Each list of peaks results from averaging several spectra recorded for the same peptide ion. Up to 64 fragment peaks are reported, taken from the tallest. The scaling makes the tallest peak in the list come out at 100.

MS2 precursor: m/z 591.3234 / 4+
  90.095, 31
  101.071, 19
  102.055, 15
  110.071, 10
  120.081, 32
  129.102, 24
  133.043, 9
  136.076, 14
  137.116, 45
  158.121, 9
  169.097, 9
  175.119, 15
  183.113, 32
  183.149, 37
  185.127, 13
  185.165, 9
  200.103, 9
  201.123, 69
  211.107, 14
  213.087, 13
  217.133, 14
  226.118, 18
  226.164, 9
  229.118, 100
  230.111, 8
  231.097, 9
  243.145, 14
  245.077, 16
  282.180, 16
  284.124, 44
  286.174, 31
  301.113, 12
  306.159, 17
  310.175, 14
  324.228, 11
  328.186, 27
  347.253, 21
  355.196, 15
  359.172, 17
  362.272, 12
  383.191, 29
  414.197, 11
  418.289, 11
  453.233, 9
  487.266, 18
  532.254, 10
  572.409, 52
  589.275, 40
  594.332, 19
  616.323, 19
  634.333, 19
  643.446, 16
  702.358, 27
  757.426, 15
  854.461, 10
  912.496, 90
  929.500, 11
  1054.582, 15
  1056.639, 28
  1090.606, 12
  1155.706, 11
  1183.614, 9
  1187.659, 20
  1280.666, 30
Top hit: EVVLPFNK[+8.0142]FPGVDPLLGPEMR (very high, 99%)
Mods: a heavy SILAC label on K8; Molecular formula: C104[13C]6H172N24[15N]2O29S; Matched intensity: 42%; Bond coverage: 10 of 20; Species: Escherichia coli
Annotated peaks:
- 175.119: y(1)
- 306.159: y(2)
- 532.254: y(4)
- 589.275: y(5)
- 702.358: y(6)
- 912.496: y(8)
- 1183.614: y(11)
- 1280.666: y(12)
- 229.118: b(2)
- 328.186: b(3)
- 211.107: b(2)-H2O
- 310.175: b(3)-H2O
- 102.055: a(1)
- 201.123: a(2)
- 284.124: internal GPE
- 324.228: internal PLL
- 359.172: internal PFN
- 120.081: immonium F

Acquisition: The sample material stems from Escherichia coli. Peptide fragmentation: HCD.